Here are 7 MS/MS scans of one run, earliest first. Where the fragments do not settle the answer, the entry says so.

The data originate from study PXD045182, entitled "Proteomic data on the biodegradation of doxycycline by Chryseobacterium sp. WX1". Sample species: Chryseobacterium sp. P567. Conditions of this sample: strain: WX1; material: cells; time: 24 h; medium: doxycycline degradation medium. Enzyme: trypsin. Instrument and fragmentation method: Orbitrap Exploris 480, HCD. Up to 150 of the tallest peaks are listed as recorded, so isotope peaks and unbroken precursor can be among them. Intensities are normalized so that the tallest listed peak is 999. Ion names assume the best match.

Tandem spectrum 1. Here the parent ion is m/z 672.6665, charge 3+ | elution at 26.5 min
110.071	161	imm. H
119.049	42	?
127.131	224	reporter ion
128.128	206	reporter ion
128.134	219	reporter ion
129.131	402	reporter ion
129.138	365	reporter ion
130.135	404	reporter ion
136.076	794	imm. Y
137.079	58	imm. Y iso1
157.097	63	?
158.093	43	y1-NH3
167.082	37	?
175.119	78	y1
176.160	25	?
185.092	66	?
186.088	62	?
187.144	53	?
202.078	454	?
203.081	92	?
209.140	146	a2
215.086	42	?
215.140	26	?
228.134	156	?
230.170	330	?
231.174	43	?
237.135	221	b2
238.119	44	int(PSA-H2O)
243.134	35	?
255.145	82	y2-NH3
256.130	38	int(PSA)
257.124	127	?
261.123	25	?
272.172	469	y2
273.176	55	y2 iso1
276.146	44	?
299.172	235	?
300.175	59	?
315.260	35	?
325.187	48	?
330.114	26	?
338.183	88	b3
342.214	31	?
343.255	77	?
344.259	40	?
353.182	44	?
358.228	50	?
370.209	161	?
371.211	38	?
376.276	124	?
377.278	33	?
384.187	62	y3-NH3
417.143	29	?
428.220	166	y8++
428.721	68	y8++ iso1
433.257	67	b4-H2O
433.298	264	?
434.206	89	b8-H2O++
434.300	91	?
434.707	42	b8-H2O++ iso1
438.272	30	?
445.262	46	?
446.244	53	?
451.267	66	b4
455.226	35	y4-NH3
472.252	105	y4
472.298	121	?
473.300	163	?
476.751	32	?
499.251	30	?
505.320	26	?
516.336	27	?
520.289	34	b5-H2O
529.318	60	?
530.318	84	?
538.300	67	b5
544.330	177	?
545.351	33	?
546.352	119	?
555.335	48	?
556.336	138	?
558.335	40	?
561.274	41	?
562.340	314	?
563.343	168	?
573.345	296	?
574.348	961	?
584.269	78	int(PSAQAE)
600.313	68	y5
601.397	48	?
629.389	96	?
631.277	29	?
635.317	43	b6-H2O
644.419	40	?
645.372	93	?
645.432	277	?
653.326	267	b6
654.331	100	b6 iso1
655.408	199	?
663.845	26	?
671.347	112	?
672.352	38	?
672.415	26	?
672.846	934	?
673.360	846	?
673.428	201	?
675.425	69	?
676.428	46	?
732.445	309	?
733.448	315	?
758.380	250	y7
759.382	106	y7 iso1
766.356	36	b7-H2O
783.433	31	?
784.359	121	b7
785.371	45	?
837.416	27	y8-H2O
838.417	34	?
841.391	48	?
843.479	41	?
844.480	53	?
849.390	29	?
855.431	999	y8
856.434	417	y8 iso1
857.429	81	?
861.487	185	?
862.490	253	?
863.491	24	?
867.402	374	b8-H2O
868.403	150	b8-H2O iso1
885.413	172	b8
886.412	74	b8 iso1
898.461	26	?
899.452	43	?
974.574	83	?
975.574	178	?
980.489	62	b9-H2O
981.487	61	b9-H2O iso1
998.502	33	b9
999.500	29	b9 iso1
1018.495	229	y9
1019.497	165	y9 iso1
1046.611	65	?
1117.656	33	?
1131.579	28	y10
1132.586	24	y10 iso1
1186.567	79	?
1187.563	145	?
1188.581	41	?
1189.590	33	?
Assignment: HVTISDMTIYPSAQAEPR [99%]
Chemical formula: C87H138N24O29S
Error: -0.3 ppm
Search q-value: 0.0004

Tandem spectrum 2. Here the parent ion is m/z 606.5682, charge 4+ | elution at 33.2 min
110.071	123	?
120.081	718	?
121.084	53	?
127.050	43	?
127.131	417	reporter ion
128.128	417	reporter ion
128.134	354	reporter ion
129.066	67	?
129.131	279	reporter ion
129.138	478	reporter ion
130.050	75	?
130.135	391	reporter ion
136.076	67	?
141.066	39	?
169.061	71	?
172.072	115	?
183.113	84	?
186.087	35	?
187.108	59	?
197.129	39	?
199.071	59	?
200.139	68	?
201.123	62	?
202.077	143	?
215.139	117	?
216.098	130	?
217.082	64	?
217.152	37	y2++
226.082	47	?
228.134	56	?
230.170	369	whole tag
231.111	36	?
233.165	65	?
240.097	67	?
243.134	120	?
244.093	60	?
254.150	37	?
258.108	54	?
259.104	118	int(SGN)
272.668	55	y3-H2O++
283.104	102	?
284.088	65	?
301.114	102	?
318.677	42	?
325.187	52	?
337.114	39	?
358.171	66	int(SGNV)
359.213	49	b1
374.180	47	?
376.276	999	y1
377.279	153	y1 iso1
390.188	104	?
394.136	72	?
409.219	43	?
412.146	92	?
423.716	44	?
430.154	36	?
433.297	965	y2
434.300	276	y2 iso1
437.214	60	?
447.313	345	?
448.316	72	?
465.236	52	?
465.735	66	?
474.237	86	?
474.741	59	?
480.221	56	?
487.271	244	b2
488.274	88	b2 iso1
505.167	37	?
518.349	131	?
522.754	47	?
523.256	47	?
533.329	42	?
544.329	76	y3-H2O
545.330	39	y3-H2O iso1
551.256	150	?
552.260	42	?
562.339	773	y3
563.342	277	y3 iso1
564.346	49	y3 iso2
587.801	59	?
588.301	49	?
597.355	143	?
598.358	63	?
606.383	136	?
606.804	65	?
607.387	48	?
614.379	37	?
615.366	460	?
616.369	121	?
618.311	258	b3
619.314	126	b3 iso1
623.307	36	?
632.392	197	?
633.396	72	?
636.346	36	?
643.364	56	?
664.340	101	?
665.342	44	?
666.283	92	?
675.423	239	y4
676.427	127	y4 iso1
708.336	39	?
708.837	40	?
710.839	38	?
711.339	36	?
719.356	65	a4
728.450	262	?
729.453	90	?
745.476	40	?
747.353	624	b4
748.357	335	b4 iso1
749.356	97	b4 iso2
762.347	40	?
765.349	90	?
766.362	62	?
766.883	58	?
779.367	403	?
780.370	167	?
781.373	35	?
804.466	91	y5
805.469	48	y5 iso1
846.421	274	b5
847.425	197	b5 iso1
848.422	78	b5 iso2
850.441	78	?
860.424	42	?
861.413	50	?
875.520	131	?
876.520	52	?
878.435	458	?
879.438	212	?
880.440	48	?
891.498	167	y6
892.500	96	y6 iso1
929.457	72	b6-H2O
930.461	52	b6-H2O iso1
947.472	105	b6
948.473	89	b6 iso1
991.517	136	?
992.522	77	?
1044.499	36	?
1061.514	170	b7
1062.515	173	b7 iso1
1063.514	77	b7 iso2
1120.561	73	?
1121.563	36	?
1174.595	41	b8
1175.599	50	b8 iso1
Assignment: [TMT6plex]-EQMEVTNISGNVSEIEGK[TMT6plex] selected as M+1 [95%]
Chemical formula: C96[13C]8H174N24[15N]2O37S
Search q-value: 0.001

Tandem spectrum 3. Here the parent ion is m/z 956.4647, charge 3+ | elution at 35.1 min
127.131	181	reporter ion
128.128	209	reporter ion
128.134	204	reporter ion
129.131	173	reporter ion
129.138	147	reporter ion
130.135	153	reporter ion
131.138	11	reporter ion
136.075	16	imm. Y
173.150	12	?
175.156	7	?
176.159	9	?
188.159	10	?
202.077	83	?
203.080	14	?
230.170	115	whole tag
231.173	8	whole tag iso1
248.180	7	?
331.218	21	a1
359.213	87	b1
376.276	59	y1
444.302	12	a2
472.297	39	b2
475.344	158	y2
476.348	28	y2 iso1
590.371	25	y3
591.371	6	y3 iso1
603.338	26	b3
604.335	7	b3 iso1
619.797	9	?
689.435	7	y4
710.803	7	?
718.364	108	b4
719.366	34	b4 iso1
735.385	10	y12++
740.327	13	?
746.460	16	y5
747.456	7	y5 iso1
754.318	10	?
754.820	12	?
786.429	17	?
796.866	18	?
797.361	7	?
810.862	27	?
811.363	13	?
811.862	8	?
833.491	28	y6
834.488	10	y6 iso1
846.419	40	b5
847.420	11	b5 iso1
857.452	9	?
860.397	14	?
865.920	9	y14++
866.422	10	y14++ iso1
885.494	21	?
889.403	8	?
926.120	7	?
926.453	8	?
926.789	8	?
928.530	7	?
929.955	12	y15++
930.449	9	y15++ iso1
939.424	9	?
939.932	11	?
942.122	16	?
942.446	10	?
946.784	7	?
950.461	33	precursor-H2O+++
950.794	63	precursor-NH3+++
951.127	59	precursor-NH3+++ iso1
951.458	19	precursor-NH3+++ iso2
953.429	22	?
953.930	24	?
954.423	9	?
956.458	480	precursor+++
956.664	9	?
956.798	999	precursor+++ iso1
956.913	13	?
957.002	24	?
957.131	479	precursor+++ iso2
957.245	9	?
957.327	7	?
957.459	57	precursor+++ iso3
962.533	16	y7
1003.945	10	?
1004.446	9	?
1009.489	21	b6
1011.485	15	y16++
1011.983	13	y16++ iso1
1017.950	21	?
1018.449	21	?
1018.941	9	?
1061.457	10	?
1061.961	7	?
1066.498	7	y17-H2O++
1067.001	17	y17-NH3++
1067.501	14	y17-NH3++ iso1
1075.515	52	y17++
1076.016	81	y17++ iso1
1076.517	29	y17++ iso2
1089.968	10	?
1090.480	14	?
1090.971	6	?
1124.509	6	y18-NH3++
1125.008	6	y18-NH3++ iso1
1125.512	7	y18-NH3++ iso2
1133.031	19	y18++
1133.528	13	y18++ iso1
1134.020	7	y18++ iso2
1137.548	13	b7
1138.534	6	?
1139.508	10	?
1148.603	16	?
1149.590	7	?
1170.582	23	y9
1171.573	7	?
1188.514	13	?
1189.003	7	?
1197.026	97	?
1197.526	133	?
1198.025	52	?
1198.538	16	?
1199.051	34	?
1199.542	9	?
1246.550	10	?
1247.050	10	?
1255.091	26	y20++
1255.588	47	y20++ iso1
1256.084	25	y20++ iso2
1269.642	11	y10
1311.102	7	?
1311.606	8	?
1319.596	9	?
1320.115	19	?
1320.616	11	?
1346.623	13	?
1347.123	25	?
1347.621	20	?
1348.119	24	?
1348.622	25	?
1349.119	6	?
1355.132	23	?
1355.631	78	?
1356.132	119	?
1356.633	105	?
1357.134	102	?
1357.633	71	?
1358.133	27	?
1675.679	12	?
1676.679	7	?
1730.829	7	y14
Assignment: [TMT6plex]-ELMDQYQTC[Carbamidomethyl]SLVGEESGVDVK[TMT6plex] with a sodium ion in place of a proton (+21.982 Da); the site is not settled [90%]

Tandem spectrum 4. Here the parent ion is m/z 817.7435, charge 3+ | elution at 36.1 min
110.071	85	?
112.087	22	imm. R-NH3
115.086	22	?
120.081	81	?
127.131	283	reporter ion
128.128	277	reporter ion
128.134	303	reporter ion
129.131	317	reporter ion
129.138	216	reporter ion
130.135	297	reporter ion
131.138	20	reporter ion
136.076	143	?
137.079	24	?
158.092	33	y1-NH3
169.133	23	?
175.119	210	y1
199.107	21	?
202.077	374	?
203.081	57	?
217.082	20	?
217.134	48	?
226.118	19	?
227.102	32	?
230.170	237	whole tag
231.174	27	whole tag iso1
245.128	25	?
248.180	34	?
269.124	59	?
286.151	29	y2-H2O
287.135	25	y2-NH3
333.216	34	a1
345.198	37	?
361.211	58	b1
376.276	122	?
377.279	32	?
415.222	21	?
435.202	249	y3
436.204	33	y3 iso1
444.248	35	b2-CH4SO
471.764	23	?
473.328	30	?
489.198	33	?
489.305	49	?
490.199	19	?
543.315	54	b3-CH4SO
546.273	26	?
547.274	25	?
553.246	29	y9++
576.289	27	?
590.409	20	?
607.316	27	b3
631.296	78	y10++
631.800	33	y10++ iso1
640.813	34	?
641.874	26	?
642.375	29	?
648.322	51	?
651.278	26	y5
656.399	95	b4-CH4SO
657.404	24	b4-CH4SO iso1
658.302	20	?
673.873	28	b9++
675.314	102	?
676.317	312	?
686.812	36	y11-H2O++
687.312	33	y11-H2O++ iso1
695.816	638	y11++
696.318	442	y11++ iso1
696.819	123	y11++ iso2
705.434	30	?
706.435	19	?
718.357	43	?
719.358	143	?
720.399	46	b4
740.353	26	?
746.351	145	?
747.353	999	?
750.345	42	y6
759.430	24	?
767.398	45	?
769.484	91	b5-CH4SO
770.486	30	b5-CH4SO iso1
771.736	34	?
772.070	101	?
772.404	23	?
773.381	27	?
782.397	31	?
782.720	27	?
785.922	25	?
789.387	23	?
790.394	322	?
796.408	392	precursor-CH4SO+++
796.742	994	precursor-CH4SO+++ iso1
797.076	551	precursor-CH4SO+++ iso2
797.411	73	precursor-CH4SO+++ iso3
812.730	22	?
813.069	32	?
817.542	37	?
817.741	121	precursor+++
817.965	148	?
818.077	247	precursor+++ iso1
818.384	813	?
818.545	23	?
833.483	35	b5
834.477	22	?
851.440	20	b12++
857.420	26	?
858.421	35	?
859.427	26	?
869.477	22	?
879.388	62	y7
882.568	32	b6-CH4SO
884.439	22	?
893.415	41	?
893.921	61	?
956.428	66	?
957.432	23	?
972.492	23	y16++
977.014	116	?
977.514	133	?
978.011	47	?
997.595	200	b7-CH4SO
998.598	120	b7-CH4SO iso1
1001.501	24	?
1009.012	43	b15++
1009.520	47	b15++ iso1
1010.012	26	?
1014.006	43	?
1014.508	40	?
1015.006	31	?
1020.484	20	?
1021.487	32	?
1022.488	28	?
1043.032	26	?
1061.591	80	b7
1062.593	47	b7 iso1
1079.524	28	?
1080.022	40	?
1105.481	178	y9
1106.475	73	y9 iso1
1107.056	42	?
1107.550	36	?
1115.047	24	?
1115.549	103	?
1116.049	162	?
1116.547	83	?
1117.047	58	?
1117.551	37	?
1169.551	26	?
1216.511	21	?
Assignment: [TMT6plex]-MM[Oxidation]VLLIDERPEEVTDMER [90%] / [TMT6plex]-M[Oxidation]MVLLIDERPEEVTDMER [5%]
Chemical formula: C100[13C]4H176N25[15N]O35S3
Error: +1.2 ppm
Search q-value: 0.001

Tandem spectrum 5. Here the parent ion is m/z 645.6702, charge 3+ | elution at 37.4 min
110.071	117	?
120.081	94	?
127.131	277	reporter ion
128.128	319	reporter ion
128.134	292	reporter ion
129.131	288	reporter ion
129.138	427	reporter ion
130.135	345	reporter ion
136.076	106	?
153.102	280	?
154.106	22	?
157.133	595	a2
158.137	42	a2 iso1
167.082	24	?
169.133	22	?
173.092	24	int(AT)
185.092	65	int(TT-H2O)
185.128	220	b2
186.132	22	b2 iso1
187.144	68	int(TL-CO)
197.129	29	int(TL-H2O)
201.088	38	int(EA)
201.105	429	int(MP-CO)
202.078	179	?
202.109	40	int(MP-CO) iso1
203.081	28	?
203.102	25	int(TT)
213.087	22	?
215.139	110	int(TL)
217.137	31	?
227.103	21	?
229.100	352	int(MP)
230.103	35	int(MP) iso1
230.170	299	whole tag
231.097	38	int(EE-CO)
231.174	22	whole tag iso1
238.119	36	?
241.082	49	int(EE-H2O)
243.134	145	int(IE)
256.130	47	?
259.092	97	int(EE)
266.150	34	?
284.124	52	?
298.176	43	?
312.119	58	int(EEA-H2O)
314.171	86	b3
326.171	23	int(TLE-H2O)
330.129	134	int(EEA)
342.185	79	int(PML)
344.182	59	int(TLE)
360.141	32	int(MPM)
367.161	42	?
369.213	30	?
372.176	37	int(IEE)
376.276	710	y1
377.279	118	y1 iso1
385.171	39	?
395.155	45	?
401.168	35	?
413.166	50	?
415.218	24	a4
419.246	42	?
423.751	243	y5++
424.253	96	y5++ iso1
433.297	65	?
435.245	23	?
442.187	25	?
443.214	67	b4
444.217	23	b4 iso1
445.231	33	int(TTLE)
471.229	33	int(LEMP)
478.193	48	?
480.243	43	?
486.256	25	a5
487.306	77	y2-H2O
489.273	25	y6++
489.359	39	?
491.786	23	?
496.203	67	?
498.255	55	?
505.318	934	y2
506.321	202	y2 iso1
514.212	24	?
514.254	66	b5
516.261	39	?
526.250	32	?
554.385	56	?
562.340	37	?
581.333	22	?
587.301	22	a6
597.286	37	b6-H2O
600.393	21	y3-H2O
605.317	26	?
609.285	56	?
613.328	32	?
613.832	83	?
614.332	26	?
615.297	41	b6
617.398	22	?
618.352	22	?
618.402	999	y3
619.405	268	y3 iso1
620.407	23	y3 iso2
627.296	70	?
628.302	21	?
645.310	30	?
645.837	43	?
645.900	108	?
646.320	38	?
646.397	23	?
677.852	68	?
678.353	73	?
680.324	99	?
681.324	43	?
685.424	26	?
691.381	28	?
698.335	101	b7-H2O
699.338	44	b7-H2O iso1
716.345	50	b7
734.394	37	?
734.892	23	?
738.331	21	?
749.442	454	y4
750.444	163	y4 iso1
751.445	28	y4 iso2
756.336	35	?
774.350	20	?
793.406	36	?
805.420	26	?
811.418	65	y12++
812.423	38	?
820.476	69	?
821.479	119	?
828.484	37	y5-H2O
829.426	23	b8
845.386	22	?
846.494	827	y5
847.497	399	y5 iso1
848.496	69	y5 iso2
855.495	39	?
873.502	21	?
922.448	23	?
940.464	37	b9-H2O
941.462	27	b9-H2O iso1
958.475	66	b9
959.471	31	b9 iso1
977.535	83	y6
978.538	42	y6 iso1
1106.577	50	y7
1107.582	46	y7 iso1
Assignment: AIEEATTLEMPMLEK[TMT6plex] [99%]
Chemical formula: C81[13C]4H144N17[15N]O28S2
Error: -2.9 ppm
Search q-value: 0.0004

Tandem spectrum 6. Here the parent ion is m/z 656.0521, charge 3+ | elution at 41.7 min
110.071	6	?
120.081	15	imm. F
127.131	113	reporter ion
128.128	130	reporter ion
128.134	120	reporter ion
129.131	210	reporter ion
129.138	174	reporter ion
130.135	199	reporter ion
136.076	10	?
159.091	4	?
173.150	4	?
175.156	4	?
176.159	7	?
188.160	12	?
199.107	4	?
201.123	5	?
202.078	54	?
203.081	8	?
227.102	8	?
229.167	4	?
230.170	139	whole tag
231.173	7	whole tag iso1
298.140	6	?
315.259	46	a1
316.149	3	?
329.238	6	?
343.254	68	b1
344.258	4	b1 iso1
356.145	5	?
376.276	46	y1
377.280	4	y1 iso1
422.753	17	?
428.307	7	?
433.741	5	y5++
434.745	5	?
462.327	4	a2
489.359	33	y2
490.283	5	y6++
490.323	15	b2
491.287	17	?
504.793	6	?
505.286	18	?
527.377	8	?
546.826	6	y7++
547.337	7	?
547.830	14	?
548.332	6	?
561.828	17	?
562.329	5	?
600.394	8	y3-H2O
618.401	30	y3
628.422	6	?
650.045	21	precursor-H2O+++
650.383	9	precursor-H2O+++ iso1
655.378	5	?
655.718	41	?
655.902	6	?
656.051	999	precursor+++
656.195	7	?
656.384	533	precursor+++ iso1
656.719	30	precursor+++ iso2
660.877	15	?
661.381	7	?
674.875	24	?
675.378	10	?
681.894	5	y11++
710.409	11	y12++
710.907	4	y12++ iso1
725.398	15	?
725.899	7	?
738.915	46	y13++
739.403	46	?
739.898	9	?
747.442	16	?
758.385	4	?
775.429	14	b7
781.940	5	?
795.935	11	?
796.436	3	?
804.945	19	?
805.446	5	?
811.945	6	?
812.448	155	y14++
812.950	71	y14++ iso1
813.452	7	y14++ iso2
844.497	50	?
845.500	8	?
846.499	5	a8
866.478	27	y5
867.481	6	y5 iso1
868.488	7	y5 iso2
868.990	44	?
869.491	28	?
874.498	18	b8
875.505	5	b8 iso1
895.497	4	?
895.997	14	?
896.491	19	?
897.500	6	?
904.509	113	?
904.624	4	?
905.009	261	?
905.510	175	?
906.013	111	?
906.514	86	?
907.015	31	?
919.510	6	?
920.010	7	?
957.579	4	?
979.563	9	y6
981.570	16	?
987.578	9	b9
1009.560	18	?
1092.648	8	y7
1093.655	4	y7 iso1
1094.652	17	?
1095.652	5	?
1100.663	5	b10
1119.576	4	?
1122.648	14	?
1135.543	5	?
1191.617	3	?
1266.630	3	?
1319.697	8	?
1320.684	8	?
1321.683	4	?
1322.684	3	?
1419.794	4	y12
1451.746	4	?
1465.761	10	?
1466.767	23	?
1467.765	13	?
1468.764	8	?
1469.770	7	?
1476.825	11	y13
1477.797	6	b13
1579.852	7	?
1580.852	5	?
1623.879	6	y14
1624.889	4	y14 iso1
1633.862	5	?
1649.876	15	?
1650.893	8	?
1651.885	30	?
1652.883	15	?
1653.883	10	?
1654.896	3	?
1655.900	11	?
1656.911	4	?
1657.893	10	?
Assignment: [TMT6plex]-IFGGGGGVILPEEIK[TMT6plex] with a sodium ion in place of a proton (+21.982 Da) (unlocalised) [90%]

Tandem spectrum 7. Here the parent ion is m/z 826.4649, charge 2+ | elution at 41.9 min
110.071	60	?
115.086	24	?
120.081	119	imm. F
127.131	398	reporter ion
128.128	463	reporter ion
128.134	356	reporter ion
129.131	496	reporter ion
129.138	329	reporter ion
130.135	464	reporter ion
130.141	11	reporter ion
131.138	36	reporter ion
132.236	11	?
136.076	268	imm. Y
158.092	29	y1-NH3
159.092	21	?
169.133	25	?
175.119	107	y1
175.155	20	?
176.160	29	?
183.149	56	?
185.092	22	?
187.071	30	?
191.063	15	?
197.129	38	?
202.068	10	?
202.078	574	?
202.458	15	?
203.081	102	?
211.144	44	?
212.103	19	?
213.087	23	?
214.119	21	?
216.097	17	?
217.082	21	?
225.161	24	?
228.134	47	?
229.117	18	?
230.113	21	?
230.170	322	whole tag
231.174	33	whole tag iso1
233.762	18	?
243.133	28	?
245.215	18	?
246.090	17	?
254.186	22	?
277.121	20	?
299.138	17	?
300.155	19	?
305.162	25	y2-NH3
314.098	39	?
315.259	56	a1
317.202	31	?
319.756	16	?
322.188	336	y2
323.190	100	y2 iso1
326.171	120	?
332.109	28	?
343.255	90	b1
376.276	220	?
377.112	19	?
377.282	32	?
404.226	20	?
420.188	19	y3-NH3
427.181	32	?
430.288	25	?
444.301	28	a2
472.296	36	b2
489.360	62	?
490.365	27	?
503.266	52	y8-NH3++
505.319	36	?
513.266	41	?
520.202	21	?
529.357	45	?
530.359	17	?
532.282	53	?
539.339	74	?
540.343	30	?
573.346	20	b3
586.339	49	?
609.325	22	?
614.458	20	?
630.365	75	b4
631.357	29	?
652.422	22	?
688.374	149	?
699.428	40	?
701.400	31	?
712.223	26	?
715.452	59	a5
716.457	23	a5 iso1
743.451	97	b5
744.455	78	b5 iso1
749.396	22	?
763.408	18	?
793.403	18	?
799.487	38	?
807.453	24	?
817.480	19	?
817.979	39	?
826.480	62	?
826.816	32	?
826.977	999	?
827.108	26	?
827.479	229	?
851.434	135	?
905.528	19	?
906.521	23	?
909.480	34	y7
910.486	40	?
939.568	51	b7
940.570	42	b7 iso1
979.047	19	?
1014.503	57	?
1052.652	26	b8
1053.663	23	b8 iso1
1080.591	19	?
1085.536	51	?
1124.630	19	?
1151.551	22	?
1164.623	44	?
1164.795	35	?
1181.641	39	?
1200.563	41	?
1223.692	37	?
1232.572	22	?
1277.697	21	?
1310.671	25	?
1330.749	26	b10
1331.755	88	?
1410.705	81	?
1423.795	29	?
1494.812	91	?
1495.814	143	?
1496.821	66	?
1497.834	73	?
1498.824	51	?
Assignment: [TMT6plex]-IETGLPVIYDFR [50%] / [TMT6plex]-LETGLPVIYDFR [50%]